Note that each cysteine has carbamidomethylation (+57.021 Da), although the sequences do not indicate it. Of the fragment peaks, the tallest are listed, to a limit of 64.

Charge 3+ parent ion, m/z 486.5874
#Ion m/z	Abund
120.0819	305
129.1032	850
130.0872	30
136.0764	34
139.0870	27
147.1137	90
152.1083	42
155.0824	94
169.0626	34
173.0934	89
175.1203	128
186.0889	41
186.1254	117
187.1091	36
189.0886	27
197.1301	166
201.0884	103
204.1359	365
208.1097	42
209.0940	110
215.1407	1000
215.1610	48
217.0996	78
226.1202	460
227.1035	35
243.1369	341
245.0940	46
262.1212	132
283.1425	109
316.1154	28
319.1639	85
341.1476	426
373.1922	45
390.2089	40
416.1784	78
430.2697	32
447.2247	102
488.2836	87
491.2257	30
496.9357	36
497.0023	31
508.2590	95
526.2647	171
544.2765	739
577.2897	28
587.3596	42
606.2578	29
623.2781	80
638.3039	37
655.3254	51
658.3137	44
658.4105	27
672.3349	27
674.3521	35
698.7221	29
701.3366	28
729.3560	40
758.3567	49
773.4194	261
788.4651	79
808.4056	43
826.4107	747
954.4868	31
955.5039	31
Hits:
  LEFNKPANPGADGK	99%
Modifications: none
Chemical formula: C64H100N18O21
Theoretical neutral mass: 1456.7310 Da
Share of listed intensity explained: 74%
Cleavages seen: 10 of 13
Organism: Homo sapiens
Observed mass: 1456.740 Da
Order not fixed by the main ion series: L1-E2, N4-K5, G10-A11
Assigned peaks:
m/z 120.08: F immonium
m/z 129.10: y_1-H2O
m/z 130.09: y_1-NH3
m/z 147.11: y_1
m/z 155.08: int. PG
m/z 186.09: int. AN
m/z 186.13: y_2-H2O
m/z 187.11: y_2-NH3
m/z 204.14: y_2
m/z 215.14: a_2
m/z 226.12: int. PGA
m/z 243.14: b_2
m/z 262.12: int. FN
m/z 283.14: int. PAN
m/z 319.16: y_3
m/z 341.15: int. PGAD
m/z 390.21: b_3
m/z 447.22: y_5
m/z 508.26: int. PANPGA
m/z 526.26: y_6-H2O
m/z 544.28: y_6
m/z 658.31: y_7
m/z 729.36: y_8
m/z 808.41: y_9-H2O
m/z 826.41: y_9

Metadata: Material from Homo sapiens was analysed. Peptides were fragmented with HCD.